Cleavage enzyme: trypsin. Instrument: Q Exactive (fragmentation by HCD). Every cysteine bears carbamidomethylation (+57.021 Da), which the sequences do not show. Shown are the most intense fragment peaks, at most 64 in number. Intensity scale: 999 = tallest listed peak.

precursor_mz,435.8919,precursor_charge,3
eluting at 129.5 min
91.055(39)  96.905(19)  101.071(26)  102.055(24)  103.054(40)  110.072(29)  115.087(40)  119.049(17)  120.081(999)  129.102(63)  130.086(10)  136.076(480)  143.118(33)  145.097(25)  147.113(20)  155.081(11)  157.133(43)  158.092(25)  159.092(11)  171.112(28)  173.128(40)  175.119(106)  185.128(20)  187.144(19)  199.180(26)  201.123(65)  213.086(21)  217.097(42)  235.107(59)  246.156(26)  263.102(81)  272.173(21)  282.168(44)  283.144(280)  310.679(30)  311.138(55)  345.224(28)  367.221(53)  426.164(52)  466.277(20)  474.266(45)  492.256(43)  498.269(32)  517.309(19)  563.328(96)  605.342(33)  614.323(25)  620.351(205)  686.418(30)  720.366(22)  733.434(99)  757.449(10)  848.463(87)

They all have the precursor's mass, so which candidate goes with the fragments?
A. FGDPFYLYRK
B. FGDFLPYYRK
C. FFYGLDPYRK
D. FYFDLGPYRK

Answer: D
Matches among the b and y ions: 2 for A, 2 for B, 5 for C and 11 for D.

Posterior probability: 0.99
Labelled peaks: Imm-F = 120.081, y1-H2O = 129.102, y1-NH3 = 130.086, Imm-Y = 136.076, LG-CO internal = 143.118, y1 = 147.113, GP internal = 155.081, LG internal = 171.112, FD-CO internal = 235.107, FD internal = 263.102, y4++ = 282.168, a2 = 283.144, y5++ = 310.679, b2 = 311.138, y6++ = 367.221, YFD internal = 426.164, y3 = 466.277, y8++ = 498.269, y4 = 563.328, y5 = 620.351, y6 = 733.434, y7 = 848.463